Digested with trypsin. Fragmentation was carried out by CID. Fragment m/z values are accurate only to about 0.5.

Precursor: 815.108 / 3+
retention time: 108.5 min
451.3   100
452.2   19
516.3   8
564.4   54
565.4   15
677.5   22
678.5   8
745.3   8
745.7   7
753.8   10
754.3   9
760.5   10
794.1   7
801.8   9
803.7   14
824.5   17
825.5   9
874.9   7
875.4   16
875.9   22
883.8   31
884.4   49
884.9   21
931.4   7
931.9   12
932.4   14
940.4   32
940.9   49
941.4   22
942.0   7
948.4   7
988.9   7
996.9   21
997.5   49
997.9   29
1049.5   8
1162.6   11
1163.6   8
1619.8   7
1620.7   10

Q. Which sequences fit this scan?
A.
* [TMTpro]-PNFNGNTLDNDIM[Oxidation]LIK[TMTpro] - 99%

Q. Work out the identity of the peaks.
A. [(451.3, "y1"), (564.4, "y2"), (677.5, "y3"), (824.5, "y4"), (516.3, "b2"), (948.4, "b6"), (1049.5, "b7"), (1162.6, "b8"), (753.8, "b11++"), (1619.8, "b12"), (884.4, "b13++"), (940.9, "b14++"), (997.5, "b15++"), (874.9, "b13-H2O++"), (801.8, "b12-H2O++ or b12-NH3++"), (452.2, "y1 M+1"), (565.4, "y2 M+1"), (678.5, "y3 M+1"), (825.5, "y4 M+1"), (1163.6, "b8 M+1")]